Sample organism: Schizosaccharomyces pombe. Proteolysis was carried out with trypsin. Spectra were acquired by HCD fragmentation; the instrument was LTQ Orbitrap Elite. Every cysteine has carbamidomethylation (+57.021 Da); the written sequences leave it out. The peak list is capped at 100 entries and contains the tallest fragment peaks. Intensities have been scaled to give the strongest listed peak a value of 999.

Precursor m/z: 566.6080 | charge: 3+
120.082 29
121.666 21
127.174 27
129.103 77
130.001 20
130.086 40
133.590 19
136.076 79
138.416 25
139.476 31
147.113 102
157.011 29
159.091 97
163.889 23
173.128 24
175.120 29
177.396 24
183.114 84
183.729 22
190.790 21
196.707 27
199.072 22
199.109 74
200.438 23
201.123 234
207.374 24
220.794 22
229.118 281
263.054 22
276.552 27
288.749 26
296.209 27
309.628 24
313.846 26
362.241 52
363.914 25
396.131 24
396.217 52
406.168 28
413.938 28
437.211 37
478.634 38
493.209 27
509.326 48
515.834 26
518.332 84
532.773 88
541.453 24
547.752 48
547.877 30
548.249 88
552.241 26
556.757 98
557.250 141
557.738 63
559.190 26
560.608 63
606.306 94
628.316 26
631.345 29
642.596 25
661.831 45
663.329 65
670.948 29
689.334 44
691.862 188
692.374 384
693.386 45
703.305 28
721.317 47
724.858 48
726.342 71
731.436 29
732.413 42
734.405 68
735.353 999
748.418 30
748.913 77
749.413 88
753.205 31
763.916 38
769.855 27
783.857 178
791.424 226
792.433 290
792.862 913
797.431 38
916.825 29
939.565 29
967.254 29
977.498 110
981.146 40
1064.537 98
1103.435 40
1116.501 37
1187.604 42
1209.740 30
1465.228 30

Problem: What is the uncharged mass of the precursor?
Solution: The calculation (m/z − 1.00728) × 3 returns 1696.802 Da.

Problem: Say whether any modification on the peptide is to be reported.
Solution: None.

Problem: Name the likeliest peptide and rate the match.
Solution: {"LDSGNFSWGSEGVSKK": "99%"}

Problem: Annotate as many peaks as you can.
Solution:
- imm(F), 120.08
- y1-H2O, 129.10
- y1-NH3, 130.09
- y1, 147.11
- imm(W), 159.09
- a2, 201.12
- b2, 229.12
- y3, 362.24
- y8²⁺, 396.22
- y5, 518.33
- y10²⁺, 532.77
- parent-H2O³⁺, 560.61
- y11²⁺, 606.31
- y12²⁺, 663.33
- b7-H2O, 703.31
- b7, 721.32
- y14-H2O²⁺, 726.34
- y7, 734.41
- y14²⁺, 735.35
- y15-H2O²⁺, 783.86
- y8, 791.42
- y15²⁺, 792.86
- y9, 977.50
- y10, 1064.54

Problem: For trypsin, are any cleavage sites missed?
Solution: missed=1; after K15.